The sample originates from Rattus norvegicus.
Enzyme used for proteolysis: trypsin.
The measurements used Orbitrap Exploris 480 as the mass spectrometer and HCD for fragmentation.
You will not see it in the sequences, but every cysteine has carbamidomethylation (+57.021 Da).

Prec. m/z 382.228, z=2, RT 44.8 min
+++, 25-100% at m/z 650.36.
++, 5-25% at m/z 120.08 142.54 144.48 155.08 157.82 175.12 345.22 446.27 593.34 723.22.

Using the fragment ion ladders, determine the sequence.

A neutral mass of 762.441 Da follows from the precursor at m/z 382.228 with charge 2+.

y ladder (C-terminus first), start = water + proton (19.018):
y1 175.12: +156.10 = R
y3 345.22: +170.10 = possibly A + V, or G + L/I
y4 446.27: +101.05 = T
y5 593.34: +147.07 = F
y6 650.36: +57.02 = G
Taking the last y ion from MH+ leaves 113.09 = L/I

Putting the steps together: LGFT{170.10}R. This is not a full sequence. Mass does not tell L from I, so L stands for either.

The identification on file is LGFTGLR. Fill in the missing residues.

GL accounts for the 170.10 gap (calc. 170.106).
Peptide mass: 762.439 Da (calculated).

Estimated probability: 0.95
Annotation: 120.08: F immonium; 175.12: y1+; 345.22: y3+; 446.27: y4+; 593.34: y5+; 650.36: y6+